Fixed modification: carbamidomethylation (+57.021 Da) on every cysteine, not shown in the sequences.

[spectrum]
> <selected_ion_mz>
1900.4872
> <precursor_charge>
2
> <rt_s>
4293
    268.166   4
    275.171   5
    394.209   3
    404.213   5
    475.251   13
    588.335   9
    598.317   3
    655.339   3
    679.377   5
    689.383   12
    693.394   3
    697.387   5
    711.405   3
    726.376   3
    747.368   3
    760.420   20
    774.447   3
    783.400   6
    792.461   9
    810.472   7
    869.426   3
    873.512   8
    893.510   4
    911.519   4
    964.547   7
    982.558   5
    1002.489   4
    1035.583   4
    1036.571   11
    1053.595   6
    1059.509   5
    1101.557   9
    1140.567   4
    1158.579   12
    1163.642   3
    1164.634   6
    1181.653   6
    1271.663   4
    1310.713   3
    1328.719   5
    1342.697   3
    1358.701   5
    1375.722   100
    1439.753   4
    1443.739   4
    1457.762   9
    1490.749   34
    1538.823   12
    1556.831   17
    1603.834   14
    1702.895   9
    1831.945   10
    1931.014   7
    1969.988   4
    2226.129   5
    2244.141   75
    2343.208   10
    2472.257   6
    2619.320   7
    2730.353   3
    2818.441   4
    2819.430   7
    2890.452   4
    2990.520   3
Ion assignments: {"y3": 275.171, "y4": 404.213, "y5": 475.251, "y6": 588.335, "y7": 689.383, "y8": 760.420, "y9": 873.512, "y10": 1036.571, "y11": 1164.634, "y13": 1375.722, "y14": 1490.749, "y15": 1603.834, "y16": 1702.895, "y17": 1831.945, "y18": 1931.014, "y21": 2244.141, "y22": 2343.208, "y23": 2472.257, "y24": 2619.320, "y28": 2990.520, "b8": 711.405, "b9": 810.472, "b10": 911.519, "b11": 982.558, "b12": 1053.595, "b13": 1181.653, "b14": 1328.719, "b15": 1457.762, "b16": 1556.831, "y13-NH3": 1358.701, "y21-H2O": 2226.129, "y25-NH3": 2730.353, "b3-H2O": 268.166, "b8-H2O": 693.394, "b9-H2O": 792.461, "b10-H2O": 893.510, "b11-H2O": 964.547, "b12-H2O": 1035.583, "b13-H2O": 1163.642, "b14-H2O": 1310.713, "b15-H2O": 1439.753, "b16-H2O": 1538.823}
Ranked matches:
- LTAIGPGTVTAAQFEVPSEVEVIDPNQYIATLAEGAK (prob. 0.99)
PTMs: none | Formula: C170H271N41O57 | Theoretical neutral mass: 3798.9568 Da | Precursor error: +0.8 ppm | Explained intensity: 83% | Taxon: Synechocystis sp. | Observed mass: 3798.960 Da | Order taken from the database: L1-T8, P17-E19, P25-N26, G35-K37

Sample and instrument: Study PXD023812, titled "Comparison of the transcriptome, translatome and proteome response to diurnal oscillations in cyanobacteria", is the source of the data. Species: Synechocystis sp. PCC 6803 substr. GT-I. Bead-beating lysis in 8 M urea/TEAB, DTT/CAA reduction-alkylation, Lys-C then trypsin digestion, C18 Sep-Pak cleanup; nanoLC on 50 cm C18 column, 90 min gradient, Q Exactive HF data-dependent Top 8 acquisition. Cleaved with trypsin. The measurements used Q Exactive HF as the mass spectrometer and HCD for fragmentation.